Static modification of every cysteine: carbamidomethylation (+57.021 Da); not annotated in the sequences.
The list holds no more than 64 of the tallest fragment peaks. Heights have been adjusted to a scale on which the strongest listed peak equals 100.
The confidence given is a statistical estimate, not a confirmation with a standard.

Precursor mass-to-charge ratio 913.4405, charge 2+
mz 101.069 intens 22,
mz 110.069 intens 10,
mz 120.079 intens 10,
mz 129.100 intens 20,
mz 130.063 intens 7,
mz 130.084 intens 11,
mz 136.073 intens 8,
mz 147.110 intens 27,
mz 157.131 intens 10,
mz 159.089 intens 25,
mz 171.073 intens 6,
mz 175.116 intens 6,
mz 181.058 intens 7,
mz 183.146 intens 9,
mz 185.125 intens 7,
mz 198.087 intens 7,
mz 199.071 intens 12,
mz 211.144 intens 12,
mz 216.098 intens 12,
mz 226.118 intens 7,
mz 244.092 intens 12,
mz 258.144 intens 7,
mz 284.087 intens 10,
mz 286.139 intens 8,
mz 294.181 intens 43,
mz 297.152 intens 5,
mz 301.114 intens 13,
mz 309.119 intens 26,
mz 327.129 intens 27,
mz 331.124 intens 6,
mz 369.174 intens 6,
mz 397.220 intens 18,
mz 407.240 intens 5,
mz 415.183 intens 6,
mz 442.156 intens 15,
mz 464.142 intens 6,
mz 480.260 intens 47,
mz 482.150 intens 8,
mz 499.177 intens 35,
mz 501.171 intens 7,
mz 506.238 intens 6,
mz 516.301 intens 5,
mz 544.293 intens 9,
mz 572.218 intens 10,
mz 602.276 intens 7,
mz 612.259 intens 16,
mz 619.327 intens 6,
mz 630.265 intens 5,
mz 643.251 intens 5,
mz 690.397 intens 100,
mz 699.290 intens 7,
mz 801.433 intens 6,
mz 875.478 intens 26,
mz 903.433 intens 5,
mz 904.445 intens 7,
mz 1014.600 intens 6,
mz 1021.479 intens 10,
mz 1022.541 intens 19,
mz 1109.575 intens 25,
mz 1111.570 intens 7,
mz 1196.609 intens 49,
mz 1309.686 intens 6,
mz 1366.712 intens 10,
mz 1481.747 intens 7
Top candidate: ESQDGLSSFGQPLWFK
Probability correct: 99%
Mods: none
Chemical formula: C84H120N20O26
Calculated mass: 1824.8683 Da
Matched intensity: 71%
Cleavages seen: 11 of 15
Peaks accounted for:
- immonium Q, 101.069
- immonium F, 120.079
- y1, 147.110
- internal SQ-H2O, 198.087
- b2-H2O, 199.071
- internal PL, 211.144
- internal SQ, 216.098
- internal QP, 226.118
- internal QD, 244.092
- internal GLS, 258.144
- internal DGL, 286.139
- y2, 294.181
- internal QDG, 301.114
- b3-H2O, 327.129
- internal SQD, 331.124
- internal PLW, 397.220
- b4-H2O, 442.156
- y3, 480.260
- b5-H2O, 499.177
- internal PLWF, 544.293
- a6, 602.276
- b6-H2O, 612.259
- b6, 630.265
- y5, 690.397
- b7-H2O, 699.290
- y6-NH3, 801.433
- y7, 875.478
- precursor-H2O^2+, 904.445
- y8, 1022.541
- y9, 1109.575
- y10, 1196.609
- y11, 1309.686
- y12, 1366.712
- y13, 1481.747

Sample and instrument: Organism of origin: Homo sapiens. The proteins had been digested by trypsin. Note that fragmentation was by HCD.